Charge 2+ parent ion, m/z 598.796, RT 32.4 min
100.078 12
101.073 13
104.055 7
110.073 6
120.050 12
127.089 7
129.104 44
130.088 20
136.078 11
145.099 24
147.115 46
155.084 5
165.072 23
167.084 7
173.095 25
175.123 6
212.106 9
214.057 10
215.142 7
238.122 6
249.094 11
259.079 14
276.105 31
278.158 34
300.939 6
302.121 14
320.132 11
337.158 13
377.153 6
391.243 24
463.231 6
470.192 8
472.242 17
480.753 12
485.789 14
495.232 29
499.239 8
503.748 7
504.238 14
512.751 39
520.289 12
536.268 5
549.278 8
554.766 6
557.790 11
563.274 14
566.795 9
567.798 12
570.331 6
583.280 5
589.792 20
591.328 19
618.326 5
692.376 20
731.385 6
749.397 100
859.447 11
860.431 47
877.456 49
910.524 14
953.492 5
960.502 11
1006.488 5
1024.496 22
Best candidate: ATM[Oxidation]QGTAELMK
Confidence: firm
Mods: oxidation on M3
Formula: C48H85N13O18S2
Calculated monoisotopic mass: 1195.5577 Da
Cleavages seen: 10 of 10
Annotation: {"Q immonium": 101.073, "M immonium": 104.055, "y1-H2O": 129.104, "y1-NH3": 130.088, "a2": 145.099, "y1": 147.115, "b2-H2O": 155.084, "b2": 173.095, "int(TM[Oxidation])": 249.094, "int(M[Oxidation]Q)": 276.105, "y2": 278.158, "b3-H2O": 302.121, "b3": 320.132, "int(TM[Oxidation]Q)": 377.153, "y3": 391.243, "y9-CH4SO²⁺": 480.753, "y9-H2O²⁺": 503.748, "y9-NH3²⁺": 504.238, "y9²⁺": 512.751, "y4": 520.289, "y10-NH3²⁺": 554.766, "y10²⁺": 563.274, "precursor-CH4SO²⁺": 566.795, "precursor-H2O²⁺": 589.792, "y5": 591.328, "y6": 692.376, "y7-H2O": 731.385, "y7": 749.397, "y8-H2O": 859.447, "y8-NH3": 860.431, "y8": 877.456, "y9-CH4SO": 960.502, "y9-H2O": 1006.488, "y9": 1024.496}

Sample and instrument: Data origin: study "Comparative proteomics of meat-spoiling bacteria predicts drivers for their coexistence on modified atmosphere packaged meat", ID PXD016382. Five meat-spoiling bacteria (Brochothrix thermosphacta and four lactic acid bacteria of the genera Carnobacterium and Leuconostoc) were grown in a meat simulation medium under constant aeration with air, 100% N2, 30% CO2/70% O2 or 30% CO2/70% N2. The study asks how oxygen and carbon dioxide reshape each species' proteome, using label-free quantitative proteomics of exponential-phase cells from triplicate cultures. Sample details: material: bacterial cells; medium: meat simulation medium; time: exponential growth phase. Proteolysis: trypsin. Spectra were recorded on Q Exactive HF-X using HCD fragmentation.